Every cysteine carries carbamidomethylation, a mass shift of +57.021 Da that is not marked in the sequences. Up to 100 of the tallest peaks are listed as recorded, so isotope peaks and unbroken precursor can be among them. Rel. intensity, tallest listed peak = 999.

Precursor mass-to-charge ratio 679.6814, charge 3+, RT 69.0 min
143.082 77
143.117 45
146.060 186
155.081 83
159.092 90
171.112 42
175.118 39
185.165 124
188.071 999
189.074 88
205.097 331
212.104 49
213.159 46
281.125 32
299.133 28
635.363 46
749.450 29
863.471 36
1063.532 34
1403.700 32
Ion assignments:
m/z 205.097: y1 +W
m/z 213.159: b2 +LV
m/z 635.363: b6
m/z 863.471: b8 +LD
m/z 1063.532: b10 +AE
m/z 1403.700: b13-H2O
m/z 185.165: a2
m/z 212.104: int(PGG)
m/z 299.133: int(PGGS)
m/z 159.092: W immonium
Rank 1: LVVDHALDAETKEPGGSIW (0.90)
PTMs: none | Molecular formula: C91H141N23O30 | Calculated mass: 2036.0215 Da | Precursor mass error: +0.4 ppm | Explained intensity: 34% | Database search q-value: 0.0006 | Order not shown by the fragments: L1-V2, V3-A6, L7-D8, A9-E10, T11-I18

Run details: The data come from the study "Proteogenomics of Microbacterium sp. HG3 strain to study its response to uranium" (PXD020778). The sample material stems from Microbacterium sp. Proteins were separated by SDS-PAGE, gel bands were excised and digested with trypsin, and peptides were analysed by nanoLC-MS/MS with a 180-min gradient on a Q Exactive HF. The sample: strain: HG3. Protease: trypsin. The data come from Q Exactive HF.